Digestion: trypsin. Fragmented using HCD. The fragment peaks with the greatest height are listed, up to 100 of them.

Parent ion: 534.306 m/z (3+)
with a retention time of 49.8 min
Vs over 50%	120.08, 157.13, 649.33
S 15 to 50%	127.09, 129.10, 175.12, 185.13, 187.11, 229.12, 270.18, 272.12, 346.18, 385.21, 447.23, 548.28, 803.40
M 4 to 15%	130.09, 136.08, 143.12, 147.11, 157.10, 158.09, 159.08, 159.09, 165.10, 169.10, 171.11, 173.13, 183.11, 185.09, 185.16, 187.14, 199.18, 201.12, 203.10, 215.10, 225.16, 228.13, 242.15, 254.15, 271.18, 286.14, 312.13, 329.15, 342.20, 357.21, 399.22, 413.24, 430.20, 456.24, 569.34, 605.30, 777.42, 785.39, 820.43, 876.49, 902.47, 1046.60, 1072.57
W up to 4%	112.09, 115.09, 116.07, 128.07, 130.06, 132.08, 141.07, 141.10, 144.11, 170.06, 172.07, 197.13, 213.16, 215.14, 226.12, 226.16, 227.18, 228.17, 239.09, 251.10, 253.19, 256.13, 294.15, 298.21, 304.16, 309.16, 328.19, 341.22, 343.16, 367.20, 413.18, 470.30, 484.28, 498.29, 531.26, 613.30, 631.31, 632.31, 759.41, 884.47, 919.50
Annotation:
y1 +R 175.12
y3 +GN 346.18
y4 +T 447.23
y5 +T 548.28
y6 +T 649.33
y7 +K[Carbamyl] 820.43
y8 +V 919.50
b2 +AL 185.13
b3 +L 298.21
b4 +D 413.24
y1-NH3 158.09
y3-NH3 329.15
y4-NH3 430.20
y5-NH3 531.26
y6-H2O 631.31
y7-NH3 803.40
y8-NH3 902.47
y10-NH3 1072.57
a2 157.13
internal VGL 270.18
internal DVG 272.12
internal LDV 328.19
internal LLD 342.20
internal LDVG 385.21
imm(R-NH3) 112.09
Top candidate: ALLDVGLVK[Carbamyl]TTTGNR
Probability correct: 0.85
Other candidates: something else (prob. 0.15)
Molecular formula: C68H121N21O23; Monoisotopic mass: 1599.8944 Da; Explained intensity: 47%; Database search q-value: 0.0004; Precursor neutral mass: 1599.896 Da